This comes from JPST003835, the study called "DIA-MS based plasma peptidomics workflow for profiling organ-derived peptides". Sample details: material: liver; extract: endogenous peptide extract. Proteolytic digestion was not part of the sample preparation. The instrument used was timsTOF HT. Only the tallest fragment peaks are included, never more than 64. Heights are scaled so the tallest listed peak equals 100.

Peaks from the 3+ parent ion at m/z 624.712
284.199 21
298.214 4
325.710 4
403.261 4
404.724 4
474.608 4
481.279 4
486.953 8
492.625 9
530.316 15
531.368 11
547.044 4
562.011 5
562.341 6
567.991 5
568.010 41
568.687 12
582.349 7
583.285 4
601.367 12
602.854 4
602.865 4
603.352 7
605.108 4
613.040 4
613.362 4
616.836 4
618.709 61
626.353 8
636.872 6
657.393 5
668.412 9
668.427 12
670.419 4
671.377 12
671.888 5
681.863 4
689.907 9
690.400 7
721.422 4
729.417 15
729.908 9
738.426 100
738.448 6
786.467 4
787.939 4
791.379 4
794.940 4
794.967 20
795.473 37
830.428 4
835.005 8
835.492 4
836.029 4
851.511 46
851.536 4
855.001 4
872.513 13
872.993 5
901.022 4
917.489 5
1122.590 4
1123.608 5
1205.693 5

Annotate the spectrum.
403.26 y4; 531.37 y5; 668.43 y6; 1122.59 y10; 689.91 y12^2; 738.43 y13^2; 794.97 y14^2; 530.32 y14^3; 851.51 y15^2; 568.01 y15^3; 284.20 b3; 602.85 b11^2; 671.38 b12^2; 835.01 b15^2; 616.84 y11-H2O^2; 729.42 y13-H2O^2; 729.91 y13-NH3^2; 786.47 y14-NH3^2; 855.00 b16-NH3^2; 618.71 prec-H2O^3; 795.47 y14^2 13C

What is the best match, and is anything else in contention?
AVLLPKKTESHHKAKGK (0.99)